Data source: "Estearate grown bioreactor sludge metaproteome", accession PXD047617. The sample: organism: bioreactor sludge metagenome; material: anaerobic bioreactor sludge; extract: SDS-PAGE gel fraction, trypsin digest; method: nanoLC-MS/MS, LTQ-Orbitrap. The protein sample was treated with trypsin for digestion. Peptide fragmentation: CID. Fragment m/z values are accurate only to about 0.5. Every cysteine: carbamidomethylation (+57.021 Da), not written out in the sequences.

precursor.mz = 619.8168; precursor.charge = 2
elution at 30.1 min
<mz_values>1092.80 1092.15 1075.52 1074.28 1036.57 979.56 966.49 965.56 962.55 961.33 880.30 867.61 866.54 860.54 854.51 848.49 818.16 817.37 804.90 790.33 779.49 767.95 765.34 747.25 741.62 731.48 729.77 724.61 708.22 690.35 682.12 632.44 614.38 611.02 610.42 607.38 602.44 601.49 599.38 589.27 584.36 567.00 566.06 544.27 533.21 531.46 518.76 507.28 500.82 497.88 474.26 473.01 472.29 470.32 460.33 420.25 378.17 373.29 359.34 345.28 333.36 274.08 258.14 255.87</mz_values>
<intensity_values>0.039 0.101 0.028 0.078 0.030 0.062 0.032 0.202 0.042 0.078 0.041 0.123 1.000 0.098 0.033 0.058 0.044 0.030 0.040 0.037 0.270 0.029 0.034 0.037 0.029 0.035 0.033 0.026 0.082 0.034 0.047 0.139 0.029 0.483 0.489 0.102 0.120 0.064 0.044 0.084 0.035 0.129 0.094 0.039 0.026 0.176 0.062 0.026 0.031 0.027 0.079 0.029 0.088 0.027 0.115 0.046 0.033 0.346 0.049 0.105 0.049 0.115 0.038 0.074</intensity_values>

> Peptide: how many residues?
Length: 12 residues.

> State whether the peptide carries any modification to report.
None.

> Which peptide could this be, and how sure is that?
DSAVSFTGDVIK
Assignment confidence: secure, 99%
Close rivals: none found

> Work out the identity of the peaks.
m/z 359.34: y3
m/z 474.26: y4
m/z 531.46: y5
m/z 632.44: y6
m/z 779.49: y7
m/z 866.54: y8
m/z 965.56: y9
m/z 1036.57: y10
m/z 274.08: b3
m/z 373.29: b4
m/z 460.33: b5
m/z 607.38: b6
m/z 708.22: b7
m/z 765.34: b8
m/z 880.30: b9
m/z 979.56: b10
m/z 614.38: y6-H2O
m/z 848.49: y8-H2O
m/z 589.27: b6-H2O
m/z 690.35: b7-H2O
m/z 345.28: a4
m/z 610.42: precursor-H2O^2
m/z 867.61: y8 M+1
m/z 966.49: y9 M+1

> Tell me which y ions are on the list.
y3, y4, y5, y6, y7, y8, y9 and y10.

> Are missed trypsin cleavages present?
None were missed.

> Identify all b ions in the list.
b3, b4, b5, b6, b7, b8, b9 and b10.

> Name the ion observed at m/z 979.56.
m/z 979.56 is identified as b10, representing the first 10 residues (DSAVSFTGDV), charge 1+.